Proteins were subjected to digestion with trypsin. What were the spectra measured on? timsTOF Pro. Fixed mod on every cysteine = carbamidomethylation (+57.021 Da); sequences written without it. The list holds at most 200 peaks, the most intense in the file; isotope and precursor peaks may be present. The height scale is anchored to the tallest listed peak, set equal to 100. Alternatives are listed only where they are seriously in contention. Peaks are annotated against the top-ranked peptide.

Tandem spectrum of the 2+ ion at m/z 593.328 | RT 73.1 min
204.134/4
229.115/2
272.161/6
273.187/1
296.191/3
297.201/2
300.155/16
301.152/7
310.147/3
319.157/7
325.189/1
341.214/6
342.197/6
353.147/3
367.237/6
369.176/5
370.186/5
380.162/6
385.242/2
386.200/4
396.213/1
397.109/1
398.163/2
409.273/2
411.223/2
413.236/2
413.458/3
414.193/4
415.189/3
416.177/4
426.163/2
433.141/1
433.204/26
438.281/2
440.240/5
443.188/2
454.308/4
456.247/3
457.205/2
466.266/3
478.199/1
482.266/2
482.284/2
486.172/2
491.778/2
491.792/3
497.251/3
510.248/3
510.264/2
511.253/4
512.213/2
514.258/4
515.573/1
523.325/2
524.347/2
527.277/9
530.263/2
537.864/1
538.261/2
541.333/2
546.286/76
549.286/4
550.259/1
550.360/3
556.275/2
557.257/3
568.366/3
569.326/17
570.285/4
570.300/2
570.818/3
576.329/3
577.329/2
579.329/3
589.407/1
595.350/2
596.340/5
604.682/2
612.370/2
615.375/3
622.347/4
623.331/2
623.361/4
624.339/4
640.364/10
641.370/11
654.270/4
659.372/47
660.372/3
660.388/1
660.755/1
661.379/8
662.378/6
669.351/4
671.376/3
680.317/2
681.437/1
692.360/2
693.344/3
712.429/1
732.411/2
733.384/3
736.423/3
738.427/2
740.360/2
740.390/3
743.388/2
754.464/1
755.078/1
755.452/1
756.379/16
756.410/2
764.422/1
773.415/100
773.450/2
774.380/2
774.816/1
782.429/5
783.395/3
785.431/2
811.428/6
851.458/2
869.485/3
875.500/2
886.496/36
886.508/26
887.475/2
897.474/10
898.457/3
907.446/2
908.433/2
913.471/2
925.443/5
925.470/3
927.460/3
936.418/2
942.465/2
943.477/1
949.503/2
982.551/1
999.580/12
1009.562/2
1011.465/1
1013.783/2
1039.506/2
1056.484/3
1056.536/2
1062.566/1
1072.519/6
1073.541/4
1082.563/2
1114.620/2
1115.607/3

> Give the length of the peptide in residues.
Length: 11 residues.

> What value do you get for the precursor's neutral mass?
1184.641 Da, the result of (m/z minus 1.00728) times 2.

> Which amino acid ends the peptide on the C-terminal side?
Lysine, symbol K.

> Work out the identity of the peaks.
y(2) (204.134), y(3) (319.157), y(4) (433.204), y(5) (546.286), y(6) (659.372), y(7) (773.415), y(8) (886.496), y(9) (999.580), y(10) (1114.620), b(3) (300.155), b(4) (413.236), b(5) (527.277), b(6) (640.364), y(3)-H2O (301.152), y(4)-H2O (415.189), y(4)-NH3 (416.177), y(6)-H2O (641.370), y(7)-NH3 (756.379), y(9)-NH3 (982.551), y(9)-NH3(2+) (491.778), y(10)-NH3(2+) (549.286), b(5)-NH3 (510.248), b(6)-H2O (622.347), b(6)-NH3 (623.331), b(7)-NH3 (736.423), a(3) (272.161), a(4) (385.242), a(6) (612.370), internal-DILN (456.247), y(6) isotope (660.372)

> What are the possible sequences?
ADILNLLNDGK - 0.99

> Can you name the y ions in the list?
y2, y3, y4, y5, y6, y7, y8, y9 and y10.